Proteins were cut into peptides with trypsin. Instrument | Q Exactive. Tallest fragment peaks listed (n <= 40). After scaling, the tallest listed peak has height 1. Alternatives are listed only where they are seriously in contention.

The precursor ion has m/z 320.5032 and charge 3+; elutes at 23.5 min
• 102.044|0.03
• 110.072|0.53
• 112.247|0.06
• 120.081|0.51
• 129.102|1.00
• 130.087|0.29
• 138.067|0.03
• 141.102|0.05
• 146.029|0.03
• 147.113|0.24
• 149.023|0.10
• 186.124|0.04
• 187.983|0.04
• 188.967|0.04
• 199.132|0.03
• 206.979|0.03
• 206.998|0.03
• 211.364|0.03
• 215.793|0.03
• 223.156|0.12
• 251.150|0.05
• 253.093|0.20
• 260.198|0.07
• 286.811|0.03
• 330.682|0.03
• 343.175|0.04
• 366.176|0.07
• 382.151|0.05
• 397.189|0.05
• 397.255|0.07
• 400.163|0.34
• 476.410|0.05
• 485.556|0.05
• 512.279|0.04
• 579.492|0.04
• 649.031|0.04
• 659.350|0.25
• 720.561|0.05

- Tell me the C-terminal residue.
  Lysine, written K.

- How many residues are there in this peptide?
  A total of 8 residues.

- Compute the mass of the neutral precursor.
  The neutral mass is 958.488 Da, from (m/z − 1.00728) × 3.

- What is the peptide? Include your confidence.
  1. DGKFDHIK (99%)

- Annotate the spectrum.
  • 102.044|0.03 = none
• 110.072|0.53 = imm H
• 112.247|0.06 = none
• 120.081|0.51 = imm F
• 129.102|1.00 = y1-18
• 130.087|0.29 = y1-17
• 138.067|0.03 = none
• 141.102|0.05 = none
• 146.029|0.03 = none
• 147.113|0.24 = y1
• 149.023|0.10 = none
• 186.124|0.04 = internal GK
• 187.983|0.04 = none
• 188.967|0.04 = none
• 199.132|0.03 = y3^2+
• 206.979|0.03 = none
• 206.998|0.03 = none
• 211.364|0.03 = none
• 215.793|0.03 = none
• 223.156|0.12 = internal HI-28
• 251.150|0.05 = internal HI
• 253.093|0.20 = internal DH
• 260.198|0.07 = y2
• 286.811|0.03 = none
• 330.682|0.03 = none
• 343.175|0.04 = none
• 366.176|0.07 = internal DHI
• 382.151|0.05 = none
• 397.189|0.05 = none
• 397.255|0.07 = y3
• 400.163|0.34 = internal FDH
• 476.410|0.05 = none
• 485.556|0.05 = none
• 512.279|0.04 = y4
• 579.492|0.04 = none
• 649.031|0.04 = none
• 659.350|0.25 = y5
• 720.561|0.05 = none

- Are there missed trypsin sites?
  Yes, 1; the enzyme did not cut after K3.

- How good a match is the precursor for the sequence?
  Expected m/z 320.5030; deviation +0.6 ppm.

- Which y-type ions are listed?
  y1, y2, y3, y4 and y5.

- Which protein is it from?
  Uncharacterized protein (TPE_2316, S5ZWL6, Treponema pedis), residues 97 to 104.